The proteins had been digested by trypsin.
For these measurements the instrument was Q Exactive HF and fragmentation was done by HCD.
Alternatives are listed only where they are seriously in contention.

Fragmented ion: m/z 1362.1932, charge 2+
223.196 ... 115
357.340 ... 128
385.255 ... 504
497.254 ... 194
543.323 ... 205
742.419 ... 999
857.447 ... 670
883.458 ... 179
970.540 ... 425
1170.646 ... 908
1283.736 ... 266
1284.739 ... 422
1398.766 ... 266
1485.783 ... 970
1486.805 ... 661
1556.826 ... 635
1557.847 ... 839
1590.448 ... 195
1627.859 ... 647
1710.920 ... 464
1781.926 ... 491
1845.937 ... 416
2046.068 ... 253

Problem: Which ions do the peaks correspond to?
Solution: 385.255 (y3); 497.254 (b5-H2O); 543.323 (y5); 742.419 (y7); 857.447 (y8); 970.540 (y9); 1170.646 (y11); 1283.736 (y12); 1398.766 (y13); 1485.783 (y14); 1556.826 (y15); 1627.859 (y16); 1781.926 (y18-CH4SO); 1845.937 (y18); 2046.068 (y20)

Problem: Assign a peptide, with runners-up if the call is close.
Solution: VAGTWYSLAM[Oxidation]AASDISLLDAQSAPLR, 0.99